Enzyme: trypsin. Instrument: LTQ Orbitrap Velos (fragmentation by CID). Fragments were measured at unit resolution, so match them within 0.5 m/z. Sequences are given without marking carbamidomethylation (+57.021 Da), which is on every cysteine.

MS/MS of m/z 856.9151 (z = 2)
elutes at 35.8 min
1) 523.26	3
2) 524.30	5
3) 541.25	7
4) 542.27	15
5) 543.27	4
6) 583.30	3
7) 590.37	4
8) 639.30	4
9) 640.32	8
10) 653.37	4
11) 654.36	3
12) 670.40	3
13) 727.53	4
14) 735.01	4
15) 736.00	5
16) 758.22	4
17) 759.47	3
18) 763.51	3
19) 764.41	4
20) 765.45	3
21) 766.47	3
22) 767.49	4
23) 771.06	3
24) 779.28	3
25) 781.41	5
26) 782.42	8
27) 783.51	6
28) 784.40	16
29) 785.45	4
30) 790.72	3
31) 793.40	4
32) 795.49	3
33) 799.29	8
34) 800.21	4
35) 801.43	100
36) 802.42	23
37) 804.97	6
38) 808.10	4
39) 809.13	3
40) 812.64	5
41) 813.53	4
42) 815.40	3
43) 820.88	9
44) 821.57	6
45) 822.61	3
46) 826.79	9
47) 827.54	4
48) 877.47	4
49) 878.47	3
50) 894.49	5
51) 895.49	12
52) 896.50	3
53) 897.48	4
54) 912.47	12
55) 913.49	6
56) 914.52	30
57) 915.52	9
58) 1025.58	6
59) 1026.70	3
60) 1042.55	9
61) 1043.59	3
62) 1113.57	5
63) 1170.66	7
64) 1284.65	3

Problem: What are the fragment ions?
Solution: {"590.37": "y5", "801.43": "y7", "914.52": "y8", "1042.55": "y9", "1113.57": "y10", "1170.66": "y11", "1284.65": "y12", "543.27": "b5", "799.29": "b8", "912.47": "b9", "784.40": "y7-17", "897.48": "y8-17", "1025.58": "y9-17", "583.30": "b6-17", "653.37": "b7-18", "781.41": "b8-18", "782.42": "b8-17", "894.49": "b9-18", "895.49": "b9-17", "785.45": "y7-17+i", "800.21": "b8+i", "802.42": "y7+i", "913.49": "b9+i", "915.52": "y8+i", "1026.70": "y9-17+i", "1043.59": "y9+i"}

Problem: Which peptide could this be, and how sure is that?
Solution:
1. LEGENGAQLPNSNQNK | 99%

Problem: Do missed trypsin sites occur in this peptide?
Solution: No.

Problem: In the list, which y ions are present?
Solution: y5, y7, y8, y9, y10, y11 and y12.